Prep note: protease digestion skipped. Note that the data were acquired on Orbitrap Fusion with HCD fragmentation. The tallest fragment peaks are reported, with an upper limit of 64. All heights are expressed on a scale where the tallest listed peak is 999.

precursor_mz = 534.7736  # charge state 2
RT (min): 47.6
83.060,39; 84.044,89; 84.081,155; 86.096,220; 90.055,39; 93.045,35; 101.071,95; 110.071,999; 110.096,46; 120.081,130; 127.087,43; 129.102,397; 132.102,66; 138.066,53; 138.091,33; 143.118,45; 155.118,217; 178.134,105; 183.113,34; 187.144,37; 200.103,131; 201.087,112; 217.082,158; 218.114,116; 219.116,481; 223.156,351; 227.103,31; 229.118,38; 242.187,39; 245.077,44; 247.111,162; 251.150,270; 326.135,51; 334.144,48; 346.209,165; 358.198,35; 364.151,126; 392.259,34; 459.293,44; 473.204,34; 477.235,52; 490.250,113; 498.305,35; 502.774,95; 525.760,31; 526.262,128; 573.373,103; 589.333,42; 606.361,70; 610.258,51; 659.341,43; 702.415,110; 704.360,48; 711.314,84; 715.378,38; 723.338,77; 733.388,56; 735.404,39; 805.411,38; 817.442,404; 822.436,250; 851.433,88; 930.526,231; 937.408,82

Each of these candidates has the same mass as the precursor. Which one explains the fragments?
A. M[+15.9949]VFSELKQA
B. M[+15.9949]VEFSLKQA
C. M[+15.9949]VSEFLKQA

Answer: C

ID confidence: firm, 99%
Explained peaks:
mz,ion
219.116,a2
822.436,y7
86.096,L/I immonium
346.209,y3
247.111,b2
84.081,K-NH3 immonium
200.103,y2-H2O
120.081,F immonium
526.262,parent-NH3(2+)
364.151,internal SEF
218.114,y2
490.250,b8(2+)
201.087,y2-NH3
101.071,Q immonium
502.774,parent-CH4SO(2+)
84.044,E-H2O immonium
851.433,b7
723.338,b6
606.361,y5
477.235,internal SEFL
610.258,b5
334.144,b3
459.293,y4
659.341,b6-CH4SO
589.333,y5-NH3
90.055,y1
735.404,y6
805.411,y7-NH3
183.113,b2-CH4SO
Apparently also in the isolation window: HLDEARTLL, charge 2, m/z 534.30; its peaks: y1 132.102, b2 251.150, y5 573.373, y6 702.415, y7 817.442, y8 930.526